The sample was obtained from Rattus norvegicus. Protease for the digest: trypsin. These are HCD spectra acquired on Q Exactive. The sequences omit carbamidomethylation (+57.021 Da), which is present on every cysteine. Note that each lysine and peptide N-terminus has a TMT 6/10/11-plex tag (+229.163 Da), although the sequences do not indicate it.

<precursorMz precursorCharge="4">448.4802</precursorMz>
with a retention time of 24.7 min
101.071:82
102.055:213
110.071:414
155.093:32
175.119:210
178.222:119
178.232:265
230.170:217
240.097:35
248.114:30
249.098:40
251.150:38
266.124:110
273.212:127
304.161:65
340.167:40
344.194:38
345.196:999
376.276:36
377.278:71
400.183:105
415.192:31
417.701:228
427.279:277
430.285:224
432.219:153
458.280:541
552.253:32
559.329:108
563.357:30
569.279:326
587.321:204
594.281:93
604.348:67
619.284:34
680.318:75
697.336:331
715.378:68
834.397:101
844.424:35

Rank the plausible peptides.
* DLEQELHQHQER, probability 99%

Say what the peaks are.
immonium Q at 101.071, immonium E at 102.055, immonium H at 110.071, y1 at 175.119, cleaved tag at 230.170, int. LH at 251.150, int. HQ at 266.124, y2 at 304.161, y5-18^2 at 340.167, b1 at 345.196, y3-17 at 415.192, y6^2 at 417.701, a2 at 430.285, y3 at 432.219, b2 at 458.280, y4-17 at 552.253, a3 at 559.329, y4 at 569.279, b3 at 587.321, y9-17^2 at 594.281, y5 at 697.336, b4 at 715.378, y6 at 834.397, b5 at 844.424

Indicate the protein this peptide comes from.
Leucine-rich repeat-containing protein 46 (Lrrc46, Q6AXZ2), residues 208 to 219.